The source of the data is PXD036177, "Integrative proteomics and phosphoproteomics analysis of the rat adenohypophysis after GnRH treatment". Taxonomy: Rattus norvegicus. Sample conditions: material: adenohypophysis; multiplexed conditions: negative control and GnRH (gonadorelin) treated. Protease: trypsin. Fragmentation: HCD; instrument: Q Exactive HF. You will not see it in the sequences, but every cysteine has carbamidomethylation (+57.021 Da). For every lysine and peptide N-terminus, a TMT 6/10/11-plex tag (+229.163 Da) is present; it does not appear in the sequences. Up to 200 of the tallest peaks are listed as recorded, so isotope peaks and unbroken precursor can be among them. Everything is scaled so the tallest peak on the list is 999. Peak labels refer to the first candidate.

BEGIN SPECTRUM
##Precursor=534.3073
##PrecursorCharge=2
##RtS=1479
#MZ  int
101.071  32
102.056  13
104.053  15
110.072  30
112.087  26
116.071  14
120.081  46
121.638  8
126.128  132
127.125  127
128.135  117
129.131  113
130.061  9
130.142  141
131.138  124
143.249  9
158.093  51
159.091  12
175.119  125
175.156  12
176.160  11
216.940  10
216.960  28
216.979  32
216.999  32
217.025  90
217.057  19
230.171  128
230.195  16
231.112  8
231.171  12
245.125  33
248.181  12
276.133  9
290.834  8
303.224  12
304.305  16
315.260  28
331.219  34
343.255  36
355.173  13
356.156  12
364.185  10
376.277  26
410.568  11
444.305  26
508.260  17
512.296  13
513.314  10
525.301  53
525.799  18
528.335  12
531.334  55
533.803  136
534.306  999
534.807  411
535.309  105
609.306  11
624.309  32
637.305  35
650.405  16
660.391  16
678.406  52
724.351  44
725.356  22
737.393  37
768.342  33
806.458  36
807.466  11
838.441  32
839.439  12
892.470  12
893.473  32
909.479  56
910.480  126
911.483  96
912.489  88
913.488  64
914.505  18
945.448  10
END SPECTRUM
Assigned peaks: 101.071 -> imm Q; 112.087 -> imm R-NH3; 120.081 -> imm F; 126.128 -> reporter; 127.125 -> reporter; 128.135 -> reporter; 129.131 -> reporter; 130.142 -> reporter; 131.138 -> reporter; 158.093 -> y_1-NH3; 175.119 -> y_1; 230.171 -> cleaved tag; 245.125 -> y_2-NH3; 303.224 -> a_1; 331.219 -> b_1; 444.305 -> b_2; 513.314 -> b_3-H2O; 525.301 -> prec-H2O^2; 525.799 -> prec-H2O^2 isotope; 531.334 -> b_3; 534.306 -> prec^2; 534.807 -> prec^2 isotope; 535.309 -> prec^2 2nd isotope; 624.309 -> y_5; 650.405 -> a_4; 660.391 -> b_4-H2O; 678.406 -> b_4; 737.393 -> y_6; 806.458 -> b_5; 807.466 -> b_5 isotope
Proposed sequence: TISFQSR, probability 0.98
PTMs: only the fixed ones
Error: +2.5 ppm
From protein: Acyl-CoA thioesterase 9 (Acot9, F7ETS0)
Position in protein: 279-285
Organism: Rattus norvegicus
Neutral mass: 1066.600 Da